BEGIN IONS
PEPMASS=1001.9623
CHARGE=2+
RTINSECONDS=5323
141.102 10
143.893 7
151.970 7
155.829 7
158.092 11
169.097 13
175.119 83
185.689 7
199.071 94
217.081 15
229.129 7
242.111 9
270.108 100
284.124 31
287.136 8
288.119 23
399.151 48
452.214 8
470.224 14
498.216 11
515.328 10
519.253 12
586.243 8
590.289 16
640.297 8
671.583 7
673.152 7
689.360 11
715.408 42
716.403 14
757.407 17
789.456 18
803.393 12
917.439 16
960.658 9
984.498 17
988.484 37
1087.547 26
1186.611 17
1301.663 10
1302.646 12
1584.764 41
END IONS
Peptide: DTAMPADDVVANNVANTER
P(correct): 0.99
PTMs: none
Formula: C80H131N25O33S
Calculated monoisotopic mass: 2001.9062 Da
Explained intensity: 73%
Bond coverage: 13 of 18
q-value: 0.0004
Order not fixed by the main ion series: D1-T2, P5-D7, N16-E18
Fragment assignments: y1 175.119 | y4 519.253 | y5 590.289 | y6 689.360 | y7 803.393 | y8 917.439 | y9 988.484 | y10 1087.547 | y11 1186.611 | y12 1301.663 | y15 1584.764 | b2 217.081 | b3 288.119 | y1-NH3 158.092 | y2-NH3 287.136 | b2-H2O 199.071 | b3-H2O 270.108 | internal PA-CO 141.102 | internal PA 169.097 | internal PAD 284.124 | internal PADD 399.151 | internal PADDV 498.216

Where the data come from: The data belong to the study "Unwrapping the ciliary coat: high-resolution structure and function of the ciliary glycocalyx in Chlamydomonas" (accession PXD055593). The sample was sourced from Chlamydomonas reinhardtii. Conditions of this sample: strain: M32; genotype: wild type; material: isolated cilia. The peptides result from digestion with trypsin. Run on Q Exactive HF, fragmented with HCD.